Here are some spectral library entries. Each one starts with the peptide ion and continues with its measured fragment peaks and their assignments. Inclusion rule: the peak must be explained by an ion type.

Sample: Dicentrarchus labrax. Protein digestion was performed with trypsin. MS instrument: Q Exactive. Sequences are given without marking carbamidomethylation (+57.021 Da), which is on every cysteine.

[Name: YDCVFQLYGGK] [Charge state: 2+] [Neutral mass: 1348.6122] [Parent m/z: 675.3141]
Ion m/z | relative abundance | label
--- | --- | ---
120.081 | 18 | imm. F
129.102 | 17 | y1-H2O
130.087 | 6 | y1-NH3
133.043 | 35 | imm. C(cam)
136.076 | 100 | imm. Y
147.113 | 14 | y1
204.134 | 9 | y2
232.111 | 21 | internal CV-CO
251.103 | 16 | a2
260.106 | 10 | internal CV
261.156 | 25 | y3
276.065 | 6 | internal DC
276.134 | 14 | internal FQ
279.098 | 18 | b2
375.203 | 6 | internal VFQ
389.218 | 9 | internal FQL
411.133 | 6 | a3
424.219 | 36 | y4
439.128 | 25 | b3
537.303 | 24 | y5
648.333 | 17 | y6-NH3
665.362 | 12 | y6
812.430 | 56 | y7
911.498 | 13 | y8
1071.529 | 11 | y9
1186.557 | 5 | y10
Confidence: almost certain, 99%